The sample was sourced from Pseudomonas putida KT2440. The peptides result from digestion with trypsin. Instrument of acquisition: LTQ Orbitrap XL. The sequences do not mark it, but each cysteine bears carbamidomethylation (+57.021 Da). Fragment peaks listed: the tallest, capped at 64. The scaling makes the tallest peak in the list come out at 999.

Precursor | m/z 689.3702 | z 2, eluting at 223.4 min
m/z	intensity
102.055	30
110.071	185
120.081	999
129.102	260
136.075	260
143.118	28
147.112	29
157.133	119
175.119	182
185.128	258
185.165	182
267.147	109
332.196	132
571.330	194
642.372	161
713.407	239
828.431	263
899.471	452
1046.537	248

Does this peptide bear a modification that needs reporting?
No, none.

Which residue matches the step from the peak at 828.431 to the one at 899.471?
Taking the difference yields 71.040, in agreement with alanine (A), residue mass 71.037.

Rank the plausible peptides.
LAFFADAAPLWR
Reliability: 99%
Close rivals: none found

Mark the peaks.
120.081 F immonium, 157.133 a2, 175.119 y1, 185.128 b2, 332.196 b3, 571.330 y4, 642.372 y5, 713.407 y6, 828.431 y7, 899.471 y8, 1046.537 y9

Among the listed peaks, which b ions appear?
b2 and b3.

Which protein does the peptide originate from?
Glycolate oxidase, putative FAD-binding subunit (glcE, Q88GH7), residues 249 to 260.